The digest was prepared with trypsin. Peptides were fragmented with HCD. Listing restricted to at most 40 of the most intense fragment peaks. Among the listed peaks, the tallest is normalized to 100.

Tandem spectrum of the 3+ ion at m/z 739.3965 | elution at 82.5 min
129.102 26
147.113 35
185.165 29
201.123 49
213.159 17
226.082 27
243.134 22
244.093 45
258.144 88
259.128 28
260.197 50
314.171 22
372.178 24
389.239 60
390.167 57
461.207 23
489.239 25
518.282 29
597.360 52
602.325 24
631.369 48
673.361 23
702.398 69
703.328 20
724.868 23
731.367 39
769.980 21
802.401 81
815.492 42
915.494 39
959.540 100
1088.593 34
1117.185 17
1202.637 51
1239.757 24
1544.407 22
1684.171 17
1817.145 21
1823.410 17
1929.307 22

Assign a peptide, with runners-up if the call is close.
* VLEM(+15.99)LEALVNEGSLALEELK (0.99)

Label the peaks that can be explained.
* 129.102 = y1-H2O
* 147.113 = y1
* 185.165 = a2
* 201.123 = SL internal
* 213.159 = b2
* 226.082 = NE-H2O internal
* 243.134 = LE internal
* 244.093 = NE internal
* 258.144 = GSL internal
* 260.197 = y2
* 314.171 = LEA internal
* 372.178 = LEE internal
* 389.239 = y3
* 390.167 = LEM(+15.99) internal
* 461.207 = M(+15.99)LEA internal
* 489.239 = b4
* 518.282 = y4
* 602.325 = b5
* 631.369 = y5
* 702.398 = y6
* 731.367 = b6
* 802.401 = b7
* 815.492 = y7
* 915.494 = b8
* 959.540 = y9
* 1088.593 = y10
* 1202.637 = y11

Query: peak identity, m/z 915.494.
Assignment for m/z 915.494: b8, i.e. the first 8 residues (VLEMLEAL), charge 1+.

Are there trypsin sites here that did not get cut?
Zero missed sites.

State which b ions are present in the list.
b2, b4, b5, b6, b7 and b8.